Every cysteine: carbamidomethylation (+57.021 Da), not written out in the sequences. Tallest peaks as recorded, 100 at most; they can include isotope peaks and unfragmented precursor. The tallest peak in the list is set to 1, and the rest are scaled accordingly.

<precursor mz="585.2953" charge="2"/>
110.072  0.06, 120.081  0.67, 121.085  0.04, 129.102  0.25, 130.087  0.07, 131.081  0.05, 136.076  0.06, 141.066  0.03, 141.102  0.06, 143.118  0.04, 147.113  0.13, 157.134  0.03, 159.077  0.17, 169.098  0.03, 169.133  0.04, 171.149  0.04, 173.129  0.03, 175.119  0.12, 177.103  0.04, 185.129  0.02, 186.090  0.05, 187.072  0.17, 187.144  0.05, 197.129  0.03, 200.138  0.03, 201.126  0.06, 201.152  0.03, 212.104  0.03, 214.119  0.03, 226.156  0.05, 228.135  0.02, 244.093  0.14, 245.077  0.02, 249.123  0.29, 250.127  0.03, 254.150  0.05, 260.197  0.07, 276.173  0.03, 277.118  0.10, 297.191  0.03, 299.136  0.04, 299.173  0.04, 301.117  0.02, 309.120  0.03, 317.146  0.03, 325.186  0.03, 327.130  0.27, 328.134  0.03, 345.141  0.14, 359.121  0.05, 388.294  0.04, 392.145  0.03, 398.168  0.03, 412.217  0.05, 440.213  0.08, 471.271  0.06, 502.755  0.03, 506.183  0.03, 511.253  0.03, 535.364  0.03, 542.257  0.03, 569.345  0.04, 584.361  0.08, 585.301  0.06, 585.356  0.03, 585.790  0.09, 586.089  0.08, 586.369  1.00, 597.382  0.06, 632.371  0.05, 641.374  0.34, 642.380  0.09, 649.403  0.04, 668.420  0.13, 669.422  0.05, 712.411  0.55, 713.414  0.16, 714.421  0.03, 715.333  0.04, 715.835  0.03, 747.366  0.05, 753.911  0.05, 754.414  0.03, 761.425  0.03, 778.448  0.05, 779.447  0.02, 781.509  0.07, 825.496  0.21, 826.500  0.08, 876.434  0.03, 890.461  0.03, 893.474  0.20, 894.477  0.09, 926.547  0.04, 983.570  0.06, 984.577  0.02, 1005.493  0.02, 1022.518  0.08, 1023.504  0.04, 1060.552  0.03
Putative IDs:
1. FEDENFKLK	99%
Precursor mass error: -0.3 ppm | Matched intensity: 28% | Bond coverage: 8 of 8 | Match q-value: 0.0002 | From protein: Peptidyl-prolyl cis-trans isomerase (GEV33_011088, A0A8J6HC67) | Position in protein: 112-120 | Neutral mass: 1168.576 Da | Stretches of unproven order: none
Peak assignments: 120.081: F immonium, 121.085: F immonium isotope, 129.102: y1-H2O, 130.087: y1-NH3, 147.113: y1, 249.123: a2, 250.127: a2 isotope, 260.197: y2, 277.118: b2, 359.121: internal DEN, 388.294: y3, 392.145: b3, 502.755: y8-H2O²⁺, 535.364: y4, 632.371: y5-NH3, 649.403: y5, 761.425: y6-NH3, 778.448: y6, 779.447: y6 isotope, 893.474: y7, 894.477: y7 isotope, 1005.493: y8-NH3, 1022.518: y8

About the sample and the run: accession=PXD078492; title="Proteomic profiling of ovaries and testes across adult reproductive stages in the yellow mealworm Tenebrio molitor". Derived from Tenebrio molitor. The sample was digested using trypsin. Mass spectrometer: Q Exactive HF. Fragmentation method: HCD.